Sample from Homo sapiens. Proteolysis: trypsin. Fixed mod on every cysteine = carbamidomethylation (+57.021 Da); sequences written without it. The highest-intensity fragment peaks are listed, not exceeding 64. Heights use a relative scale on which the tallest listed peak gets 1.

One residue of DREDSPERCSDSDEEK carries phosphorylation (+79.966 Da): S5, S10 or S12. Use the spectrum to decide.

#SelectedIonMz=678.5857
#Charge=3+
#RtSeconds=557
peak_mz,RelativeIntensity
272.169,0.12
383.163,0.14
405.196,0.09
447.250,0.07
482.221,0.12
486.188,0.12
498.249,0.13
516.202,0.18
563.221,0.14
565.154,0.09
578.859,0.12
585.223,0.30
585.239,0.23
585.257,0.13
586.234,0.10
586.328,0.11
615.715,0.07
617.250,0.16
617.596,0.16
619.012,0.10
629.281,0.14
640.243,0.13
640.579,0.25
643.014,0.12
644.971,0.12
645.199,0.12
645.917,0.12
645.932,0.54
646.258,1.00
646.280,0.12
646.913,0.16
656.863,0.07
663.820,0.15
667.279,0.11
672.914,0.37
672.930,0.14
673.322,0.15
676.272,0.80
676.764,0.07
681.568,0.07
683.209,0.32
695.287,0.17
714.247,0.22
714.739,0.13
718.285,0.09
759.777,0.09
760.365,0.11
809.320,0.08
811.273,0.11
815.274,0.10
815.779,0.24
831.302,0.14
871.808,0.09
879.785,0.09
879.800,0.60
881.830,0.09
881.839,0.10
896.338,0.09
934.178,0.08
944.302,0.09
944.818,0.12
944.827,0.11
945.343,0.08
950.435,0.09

The site of modification is S5; the peptide is DREDS(+79.97)PERCSDSDEEK. The evidence from y9 2+ at 563.221, y11 2+ at 676.272 and b5 at 683.209 fits S5 and not S10. y11 2+ at 676.272, b5 at 683.209 and b11 2+ at 714.247 can be matched with the modification on S5, but not with it on S12.

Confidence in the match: 99%
Explained peaks: 405.196 [y3]; 809.320 [y7]; 563.221 [y9 2+]; 676.272 [y11 2+]; 759.777 [y12 2+]; 640.243 [y15 3+]; 516.202 [b4]; 683.209 [b5]; 714.247 [b11 2+]; 815.274 [b13 2+]; 879.800 [b14 2+]; 944.302 [b15 2+]; 667.279 [y11-H2O 2+]; 383.163 [b3-H2O]; 585.223 [b5-H3PO4]; 645.932 [precursor-H3PO4 3+]; 672.914 [precursor-NH3 3+]; 640.579 [y15 3+ isotope]